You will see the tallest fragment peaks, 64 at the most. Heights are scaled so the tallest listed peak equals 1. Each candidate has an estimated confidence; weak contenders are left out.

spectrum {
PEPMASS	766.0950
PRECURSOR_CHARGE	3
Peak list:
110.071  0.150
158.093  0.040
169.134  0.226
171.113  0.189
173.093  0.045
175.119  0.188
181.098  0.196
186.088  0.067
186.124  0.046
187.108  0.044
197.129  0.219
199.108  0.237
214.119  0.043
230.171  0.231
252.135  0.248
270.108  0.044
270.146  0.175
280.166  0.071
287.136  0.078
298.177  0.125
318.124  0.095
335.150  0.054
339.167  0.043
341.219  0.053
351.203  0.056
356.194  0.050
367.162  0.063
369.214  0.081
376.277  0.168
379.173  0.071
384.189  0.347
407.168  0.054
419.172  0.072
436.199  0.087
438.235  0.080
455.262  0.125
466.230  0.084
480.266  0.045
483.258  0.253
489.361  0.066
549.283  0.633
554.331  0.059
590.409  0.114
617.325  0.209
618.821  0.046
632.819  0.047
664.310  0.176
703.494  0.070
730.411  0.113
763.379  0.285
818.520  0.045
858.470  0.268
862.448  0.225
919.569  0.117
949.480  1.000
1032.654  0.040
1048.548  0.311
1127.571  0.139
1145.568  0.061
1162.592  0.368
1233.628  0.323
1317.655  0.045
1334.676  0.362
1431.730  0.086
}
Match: (tmt)-YSHLQPGDHLTDITLK(tmt)
Confidence: very strong, 99%
PTMs: a TMT 6/10/11-plex tag on the N-terminus and a TMT 6/10/11-plex tag on K16
Precursor error: +0.1 ppm
Bonds covered: 12 of 15
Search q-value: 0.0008
Protein's organism: Homo sapiens
Stretches of unproven order: Y1-S2, P6-D8
Annotated peaks: 376.277 = y1, 489.361 = y2, 590.409 = y3, 703.494 = y4, 818.520 = y5, 919.569 = y6, 1032.654 = y7, 480.266 = b2, 617.325 = b3, 730.411 = b4, 858.470 = b5, 1127.571 = b8, 632.819 = b9++, 110.071 = immonium H, 230.171 = tag ion

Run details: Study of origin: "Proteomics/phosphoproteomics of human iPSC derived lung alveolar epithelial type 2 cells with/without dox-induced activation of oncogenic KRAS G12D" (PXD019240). Sample organism: Homo sapiens. Tryptic digestion, TMT 10-plex labelling of eight samples, pooling, basic reversed-phase HPLC into 12 fractions; each fraction analysed directly for proteome and after phosphopeptide enrichment; HCD on Q Exactive HF-X; MaxQuant/Andromeda peak lists. The sample: strain: iPSC line with NKX2-1 GFP and SFTPC tdTomato reporters; material: iPSC-derived alveolar epithelial type 2 cells; genotype: doxycycline-inducible KRAS G12D in AAVS1; extract: whole proteome; tmt mix: doxycycline vs vehicle. The peptides result from digestion with trypsin. Mass spectrometer used: Q Exactive HF-X. Note that fragments of known charge are reported as if singly charged.